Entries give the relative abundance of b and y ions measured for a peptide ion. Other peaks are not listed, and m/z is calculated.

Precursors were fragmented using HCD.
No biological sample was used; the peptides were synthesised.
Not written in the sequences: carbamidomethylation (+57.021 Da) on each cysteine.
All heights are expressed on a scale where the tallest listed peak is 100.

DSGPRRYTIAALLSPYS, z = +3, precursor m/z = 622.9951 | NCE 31
106.05 6 y1+
269.11 5 y2+
366.17 23 y3+
453.20 3 y4+
559.29 1 b10++
594.81 13 b11++
651.35 33 b12++
707.89 30 b13++
751.41 100 b14++
881.47 7 b16++

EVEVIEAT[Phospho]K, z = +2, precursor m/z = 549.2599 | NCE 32
147.11 17 y1+
229.12 48 b2+
321.15 5 y5++
328.13 5 y2+
358.16 22 b3+
399.16 15 y3+
457.23 5 b4+
528.21 33 y4+
641.29 100 y5+
740.36 48 y6+
869.40 55 y7+
968.47 3 y8+

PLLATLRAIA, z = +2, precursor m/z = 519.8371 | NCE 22
203.14 4 y2+
211.14 82 b2+
274.18 1 y3+
324.23 35 b3+
383.25 4 b7++
395.27 18 b4+
414.77 3 y8++
418.77 27 b8++
430.28 6 y4+
471.31 2 y9++
475.31 100 b9++
496.31 6 b5+
543.36 12 y5+
609.40 2 b6+
644.41 24 y6+
715.45 37 y7+
765.50 2 b7+
828.53 62 y8+
836.54 10 b8+
941.61 8 y9+

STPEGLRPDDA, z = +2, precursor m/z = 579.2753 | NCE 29
189.09 6 b2+
417.16 3 y4+
485.24 100 y9++
535.76 1 y10++
573.26 2 y5+
686.35 1 y6+
741.39 2 b7+
743.37 15 y7+
872.41 9 y8+
969.46 19 y9+

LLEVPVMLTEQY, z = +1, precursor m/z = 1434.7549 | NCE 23
356.22 2 b3+
455.29 5 b4+
540.23 1 y4+
552.34 3 b5+
651.41 8 b6+
653.31 5 y5+
782.45 24 b7+
784.35 20 y6+
895.53 43 b8+
980.48 100 y8+
996.58 26 b9+
1079.54 13 y9+
1125.62 31 b10+
1208.59 5 y10+
1253.68 47 b11+

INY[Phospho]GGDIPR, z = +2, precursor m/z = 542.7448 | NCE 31
175.12 10 y1+
228.13 34 b2+
272.17 60 y2+
385.26 52 y3+
429.18 1 y7++
471.16 20 b3+
486.20 42 y8++
500.28 7 y4+
528.19 2 b4+
557.30 18 y5+
614.33 86 y6+
700.23 8 b6+
857.36 100 y7+
971.40 83 y8+

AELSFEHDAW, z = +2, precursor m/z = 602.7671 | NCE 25
201.09 98 b2+
205.10 40 y1+
276.13 5 y2+
314.17 20 b3+
401.20 9 b4+
502.73 30 y8++
528.22 12 y4+
567.25 4 y9++
657.26 13 y5+
804.33 36 y6+
814.37 2 b7+
891.36 100 y7+
929.40 11 b8+
1000.44 52 b9+
1004.45 91 y8+
1133.49 4 y9+

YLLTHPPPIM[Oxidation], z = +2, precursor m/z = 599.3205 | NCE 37
166.05 66 y1+
277.15 28 b2+
279.14 8 y2+
363.20 4 b6++
376.19 18 y3+
390.24 3 b3+
411.73 2 b7++
473.24 36 y4+
491.29 2 b4+
570.30 100 y5+
628.35 13 b5+
707.35 5 y6+
725.40 7 b6+
808.40 5 y7+
822.45 4 b7+
921.49 13 y8+
1032.59 3 b9+
1034.57 3 y9+

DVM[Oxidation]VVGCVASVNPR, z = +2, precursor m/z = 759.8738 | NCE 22
215.10 2 b2+
272.17 19 y2+
362.14 34 b3+
386.21 39 y3+
461.21 51 b4+
485.28 6 y4+
560.27 39 b5+
572.32 30 y5+
617.30 10 b6+
643.35 25 y6+
652.83 28 y12++
742.42 9 y7+
777.33 8 b7+
876.40 14 b8+
902.45 17 y8+
947.43 17 b9+
959.47 100 y9+
1034.46 3 b10+
1058.54 43 y10+
1133.53 3 b11+
1157.61 12 y11+
1247.58 3 b12+

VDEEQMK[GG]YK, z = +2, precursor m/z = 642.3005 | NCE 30
147.11 32 y1+
215.10 100 b2+
310.18 63 y2+
344.15 44 b3+
406.21 14 y5++
473.19 16 b4+
535.25 10 y7++
552.31 74 y3+
592.77 30 y8++
601.25 12 b5+
683.35 91 y4+
732.29 9 b6+
811.41 94 y5+
940.46 84 y6+
1069.50 78 y7+
1184.53 93 y8+

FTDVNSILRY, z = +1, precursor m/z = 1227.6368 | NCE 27
338.18 2 y2+
451.27 2 y3+
564.35 2 y4+
577.26 2 b5+
651.38 6 y5+
664.29 5 b6+
777.38 3 b7+
864.49 100 y7+
890.46 3 b8+
979.52 5 y8+
1046.56 24 b9+

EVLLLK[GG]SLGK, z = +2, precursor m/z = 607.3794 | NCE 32
147.11 6 y1+
204.13 19 y2+
229.12 45 b2+
317.22 5 y3+
342.20 30 b3+
380.24 6 y6++
404.25 35 y4+
436.78 8 y7++
455.29 10 b4+
493.32 9 y8++
568.37 3 b5+
646.39 62 y5+
759.47 100 y6+
872.56 69 y7+
985.64 59 y8+

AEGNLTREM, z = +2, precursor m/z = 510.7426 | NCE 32
150.06 5 y1+
201.09 33 b2+
258.11 5 b3+
372.15 3 b4+
435.20 13 y3+
485.24 1 b5+
536.25 49 y4+
649.33 22 y5+
742.38 2 b7+
763.38 14 y6+
820.40 100 y7+
871.43 2 b8+
949.44 5 y8+